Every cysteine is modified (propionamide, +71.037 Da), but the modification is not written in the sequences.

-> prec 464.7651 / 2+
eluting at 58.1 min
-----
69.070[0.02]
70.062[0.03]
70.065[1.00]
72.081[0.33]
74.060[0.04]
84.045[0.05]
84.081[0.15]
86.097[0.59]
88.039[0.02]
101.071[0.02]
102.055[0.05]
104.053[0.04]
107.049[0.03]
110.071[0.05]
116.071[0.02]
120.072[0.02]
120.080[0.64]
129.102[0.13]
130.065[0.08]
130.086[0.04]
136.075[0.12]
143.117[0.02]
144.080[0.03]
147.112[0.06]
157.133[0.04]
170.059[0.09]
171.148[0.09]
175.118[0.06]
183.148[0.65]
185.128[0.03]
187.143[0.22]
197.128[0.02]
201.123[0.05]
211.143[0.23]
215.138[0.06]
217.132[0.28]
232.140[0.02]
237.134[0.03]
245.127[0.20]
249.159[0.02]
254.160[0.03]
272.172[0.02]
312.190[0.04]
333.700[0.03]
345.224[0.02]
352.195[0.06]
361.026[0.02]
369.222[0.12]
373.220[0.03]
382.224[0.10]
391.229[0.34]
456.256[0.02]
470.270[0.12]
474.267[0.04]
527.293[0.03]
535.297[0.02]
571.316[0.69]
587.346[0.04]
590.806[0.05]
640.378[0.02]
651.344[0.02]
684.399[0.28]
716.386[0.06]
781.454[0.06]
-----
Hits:
1. FPITTPRP - 0.99
Modified residues: none; Elemental formula: C44H69N11O11; Backbone bonds with an ion: 7 of 7; Protein match: Hyaluronan and proteoglycan link protein 2 (HAPLN2, Q9GZV7); Protein positions: 302-309; Taxon: Homo sapiens; Observed mass: 927.516 Da; Specificity: one end was not made by the enzyme
Explained peaks: 116.071 (y1) | 272.172 (y2) | 369.222 (y3) | 470.270 (y4) | 571.316 (y5) | 684.399 (y6) | 781.454 (y7) | 391.229 (y7 2+) | 245.127 (b2) | 254.160 (y2-H2O) | 352.195 (y3-NH3) | 333.700 (y6-H2O 2+) | 382.224 (y7-H2O 2+) | 217.132 (a2) | 183.148 (int. PI-CO) | 187.143 (int. IT-CO) | 197.128 (int. IT-H2O) | 211.143 (int. PI) | 215.138 (int. IT) | 312.190 (int. PIT) | 456.256 (int. TTPR) | 70.065 (imm(P)) | 74.060 (imm(T)) | 86.097 (imm(L/I)) | 120.080 (imm(F))

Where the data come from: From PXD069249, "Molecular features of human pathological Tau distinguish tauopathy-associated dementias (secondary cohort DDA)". The analysed material came from Homo sapiens. Brain homogenised, sarkosyl-insoluble fraction isolated, FASP digestion with trypsin, C18 desalting; nanoLC (120 min gradient, C18) on Q Exactive, label-free DDA with HCD. Recorded for this sample: material: brain tissue, Brodmann area 39; extract: sarkosyl-insoluble fraction; clinical group: corticobasal degeneration. Digest: trypsin. Peptides were fragmented with HCD and the spectra were recorded on Q Exactive HF.